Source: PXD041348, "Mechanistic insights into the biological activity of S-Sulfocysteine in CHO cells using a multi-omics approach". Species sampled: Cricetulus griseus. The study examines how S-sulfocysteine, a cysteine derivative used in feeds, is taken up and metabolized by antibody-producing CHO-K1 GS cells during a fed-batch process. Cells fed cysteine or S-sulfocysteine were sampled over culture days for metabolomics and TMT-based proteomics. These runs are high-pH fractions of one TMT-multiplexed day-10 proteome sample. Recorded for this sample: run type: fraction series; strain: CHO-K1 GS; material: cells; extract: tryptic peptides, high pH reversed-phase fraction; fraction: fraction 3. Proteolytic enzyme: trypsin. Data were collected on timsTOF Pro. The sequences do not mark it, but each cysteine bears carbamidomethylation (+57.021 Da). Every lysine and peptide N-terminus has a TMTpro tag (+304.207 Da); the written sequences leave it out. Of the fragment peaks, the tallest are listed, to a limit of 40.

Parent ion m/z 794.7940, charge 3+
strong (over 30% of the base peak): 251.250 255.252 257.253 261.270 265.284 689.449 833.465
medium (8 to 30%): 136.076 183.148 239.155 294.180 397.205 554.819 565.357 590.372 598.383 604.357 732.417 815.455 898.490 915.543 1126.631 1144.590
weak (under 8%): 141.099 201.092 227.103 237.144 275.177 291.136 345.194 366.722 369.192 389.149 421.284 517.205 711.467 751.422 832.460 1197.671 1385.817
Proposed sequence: ALTVPELTQQVFDAKN (confidence 0.85); none of these (confidence 0.15)
PTMs: only the fixed ones
Intensity explained: 11%
Bond coverage: 6 of 15
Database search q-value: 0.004
Precursor neutral mass: 2381.360 Da
Specificity: one end was not made by the enzyme
Order not fixed by the main ion series: A1-T3, P5-E6, L7-V11, D13-A14, K15-N16
Peak annotations: 565.357: y2 | 751.422: y4 | 898.490: y5 | 590.372: b3 | 689.449: b4 | 915.543: b6